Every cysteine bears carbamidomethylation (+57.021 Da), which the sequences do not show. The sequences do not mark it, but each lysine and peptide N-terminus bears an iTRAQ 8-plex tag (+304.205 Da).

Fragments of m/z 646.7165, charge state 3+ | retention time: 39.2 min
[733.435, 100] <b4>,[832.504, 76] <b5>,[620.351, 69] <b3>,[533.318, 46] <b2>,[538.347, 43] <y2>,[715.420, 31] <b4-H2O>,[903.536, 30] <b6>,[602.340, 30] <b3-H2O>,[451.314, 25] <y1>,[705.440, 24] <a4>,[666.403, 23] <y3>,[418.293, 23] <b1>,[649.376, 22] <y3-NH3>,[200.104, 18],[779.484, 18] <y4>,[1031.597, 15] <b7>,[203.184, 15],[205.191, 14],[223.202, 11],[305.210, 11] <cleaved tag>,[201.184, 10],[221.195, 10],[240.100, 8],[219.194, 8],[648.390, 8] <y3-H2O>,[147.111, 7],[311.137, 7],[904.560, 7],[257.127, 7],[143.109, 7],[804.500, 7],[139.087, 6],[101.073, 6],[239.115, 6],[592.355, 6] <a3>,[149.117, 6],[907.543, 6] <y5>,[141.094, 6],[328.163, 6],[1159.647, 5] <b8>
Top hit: LDSLVAQQLQSK
Posterior probability: 0.99
Next best: none in contention
Mods: only the fixed ones; Chemical formula: C71[13C]14H148N22[15N]2O26; Monoisotopic mass: 1937.1407 Da; Mass error: -6.7 ppm; Bond coverage: 11 of 11; From protein: VWFD domain-containing protein (FCGBP, A0ABI8AHQ9); Protein positions: 1095-1106; Protein's organism: Felis catus

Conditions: Taxon: Felis catus. Recorded for this sample: time: 7 days post-infection. The proteins underwent trypsin digestion. MS instrument: TripleTOF 5600.